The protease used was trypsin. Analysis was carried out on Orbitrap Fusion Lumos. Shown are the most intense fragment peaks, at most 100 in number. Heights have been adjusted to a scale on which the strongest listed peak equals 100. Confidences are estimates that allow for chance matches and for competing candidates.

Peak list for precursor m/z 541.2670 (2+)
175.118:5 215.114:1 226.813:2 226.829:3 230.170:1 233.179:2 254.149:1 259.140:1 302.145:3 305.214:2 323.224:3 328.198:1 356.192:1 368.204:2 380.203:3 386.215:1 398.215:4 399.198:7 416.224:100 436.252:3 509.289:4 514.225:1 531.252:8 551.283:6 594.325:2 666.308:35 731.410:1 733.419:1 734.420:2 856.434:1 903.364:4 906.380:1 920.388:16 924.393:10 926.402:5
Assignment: (+304.21)-MDDPSGR (0.95)
Modified residues: a TMTpro tag on the N-terminus
Theoretical neutral mass: 1080.5194 Da
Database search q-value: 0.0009
Labelled peaks:
  416.224 y4
  666.308 b3
  531.252 y5
  399.198 y4-NH3
  551.283 b2
  175.118 y1
  398.215 y4-H2O
  436.252 b1
  302.145 y3-NH3
  305.214 whole tag
  514.225 y5-NH3
  215.114 y2-NH3